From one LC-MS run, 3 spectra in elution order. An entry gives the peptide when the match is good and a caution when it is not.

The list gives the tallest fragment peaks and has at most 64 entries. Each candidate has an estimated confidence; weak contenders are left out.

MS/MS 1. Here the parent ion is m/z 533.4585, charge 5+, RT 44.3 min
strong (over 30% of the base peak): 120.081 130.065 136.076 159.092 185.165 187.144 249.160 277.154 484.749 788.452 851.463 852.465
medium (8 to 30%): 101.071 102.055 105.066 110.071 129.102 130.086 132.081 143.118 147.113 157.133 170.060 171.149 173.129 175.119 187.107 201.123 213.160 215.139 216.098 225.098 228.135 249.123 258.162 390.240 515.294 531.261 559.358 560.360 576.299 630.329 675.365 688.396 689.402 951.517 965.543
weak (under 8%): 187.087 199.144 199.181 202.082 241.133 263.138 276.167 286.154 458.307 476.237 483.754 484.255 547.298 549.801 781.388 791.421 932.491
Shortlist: unknown
Neutral mass: 2662.256 Da

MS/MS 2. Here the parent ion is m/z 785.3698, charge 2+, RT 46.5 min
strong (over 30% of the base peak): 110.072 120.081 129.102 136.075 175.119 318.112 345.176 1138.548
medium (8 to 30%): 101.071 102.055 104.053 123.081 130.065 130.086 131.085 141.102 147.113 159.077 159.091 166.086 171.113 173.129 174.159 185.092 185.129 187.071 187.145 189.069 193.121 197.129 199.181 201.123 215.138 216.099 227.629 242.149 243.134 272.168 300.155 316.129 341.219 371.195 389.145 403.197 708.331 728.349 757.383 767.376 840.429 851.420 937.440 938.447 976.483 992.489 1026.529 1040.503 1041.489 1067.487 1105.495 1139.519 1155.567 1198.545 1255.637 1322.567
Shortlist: unknown
Neutral mass: 1568.725 Da

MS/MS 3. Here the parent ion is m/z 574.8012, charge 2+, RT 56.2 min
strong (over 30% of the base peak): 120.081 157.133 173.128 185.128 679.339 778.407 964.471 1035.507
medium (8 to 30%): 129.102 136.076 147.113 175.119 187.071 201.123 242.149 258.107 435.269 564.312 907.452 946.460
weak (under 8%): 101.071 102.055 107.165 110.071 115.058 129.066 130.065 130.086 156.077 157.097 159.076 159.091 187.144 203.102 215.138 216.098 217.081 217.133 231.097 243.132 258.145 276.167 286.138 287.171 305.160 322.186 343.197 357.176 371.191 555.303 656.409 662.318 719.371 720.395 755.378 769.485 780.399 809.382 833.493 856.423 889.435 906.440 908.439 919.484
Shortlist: unassigned
Neutral mass: 1147.588 Da

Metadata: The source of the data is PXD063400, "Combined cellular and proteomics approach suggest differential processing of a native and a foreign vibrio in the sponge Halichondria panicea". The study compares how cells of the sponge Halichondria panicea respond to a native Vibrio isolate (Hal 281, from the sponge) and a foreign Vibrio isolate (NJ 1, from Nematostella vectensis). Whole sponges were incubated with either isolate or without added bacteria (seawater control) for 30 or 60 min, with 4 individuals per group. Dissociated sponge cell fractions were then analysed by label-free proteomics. Recorded for this sample: organism: Halichondria panicea; material: dissociated sponge cells. The peptides result from digestion with trypsin. For these measurements the instrument was Q Exactive Plus and fragmentation was done by HCD.